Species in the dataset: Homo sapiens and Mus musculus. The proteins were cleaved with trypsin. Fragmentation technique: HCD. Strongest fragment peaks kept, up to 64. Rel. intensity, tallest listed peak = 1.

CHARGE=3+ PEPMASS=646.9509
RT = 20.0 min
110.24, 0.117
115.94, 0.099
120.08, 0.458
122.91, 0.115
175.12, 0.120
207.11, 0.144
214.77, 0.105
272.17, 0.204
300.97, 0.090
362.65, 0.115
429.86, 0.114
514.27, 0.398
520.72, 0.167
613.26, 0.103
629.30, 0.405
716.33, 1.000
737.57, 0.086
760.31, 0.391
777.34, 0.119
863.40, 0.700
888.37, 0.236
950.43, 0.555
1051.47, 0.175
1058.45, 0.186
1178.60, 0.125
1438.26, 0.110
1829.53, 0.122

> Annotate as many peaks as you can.
120.08 → immonium F
175.12 → y1
272.17 → y2
514.27 → y4
613.26 → b5-H2O
629.30 → y5
716.33 → y6
760.31 → b6
863.40 → y7
888.37 → b7
950.43 → y8
1051.47 → y9
1058.45 → b9-H2O

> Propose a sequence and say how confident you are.
#1 EERESEQTSFSDQNPR, very high

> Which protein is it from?
Rho guanine nucleotide exchange factor 33 (ARHGEF33, A8MVX0, Homo sapiens), residues 795 to 810 (shared; other genes: 1).